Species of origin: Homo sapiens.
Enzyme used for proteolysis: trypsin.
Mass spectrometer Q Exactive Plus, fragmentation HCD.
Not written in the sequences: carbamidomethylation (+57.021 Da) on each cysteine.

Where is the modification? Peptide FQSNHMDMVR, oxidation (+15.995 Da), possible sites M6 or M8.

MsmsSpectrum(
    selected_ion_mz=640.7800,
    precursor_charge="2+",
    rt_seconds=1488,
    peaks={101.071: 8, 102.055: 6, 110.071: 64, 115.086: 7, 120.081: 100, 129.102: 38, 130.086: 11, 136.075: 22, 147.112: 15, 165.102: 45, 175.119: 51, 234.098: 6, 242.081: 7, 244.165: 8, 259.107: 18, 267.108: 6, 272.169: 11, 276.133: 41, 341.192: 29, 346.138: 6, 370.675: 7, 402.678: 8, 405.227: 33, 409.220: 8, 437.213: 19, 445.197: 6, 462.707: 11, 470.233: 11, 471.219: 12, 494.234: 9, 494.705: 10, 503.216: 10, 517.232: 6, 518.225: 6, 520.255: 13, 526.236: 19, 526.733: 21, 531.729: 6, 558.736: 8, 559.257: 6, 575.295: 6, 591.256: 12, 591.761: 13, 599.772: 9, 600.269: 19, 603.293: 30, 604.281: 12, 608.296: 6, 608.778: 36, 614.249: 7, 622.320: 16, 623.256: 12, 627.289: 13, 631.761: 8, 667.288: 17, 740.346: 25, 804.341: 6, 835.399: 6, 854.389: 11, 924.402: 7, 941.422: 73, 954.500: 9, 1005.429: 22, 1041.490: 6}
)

Looking at y3+ at 405.227 and y4+ at 520.255, the match is with M6, not with M8. Assigned site M6: FQSNHM[Oxidation]DMVR.

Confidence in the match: confident
Peak labels: Imm-Q at 101.07 | Imm-H at 110.07 | Imm-F at 120.08 | y1+ at 175.12 | b2-NH3+ at 259.11 | b2+ at 276.13 | b3-NH3+ at 346.14 | y6++ at 402.68 | y3+ at 405.23 | y8-CH4SO++ at 471.22 | y8-NH3++ at 494.71 | y8++ at 503.22 | y4+ at 520.26 | y9-NH3++ at 558.74 | y5-CH4SO+ at 603.29 | precursor-CH4SO++ at 608.78 | y5+ at 667.29 | y6-CH4SO+ at 740.35 | y6+ at 804.34 | y7-CH4SO+ at 854.39 | y8-CH4SO+ at 941.42 | y8+ at 1005.43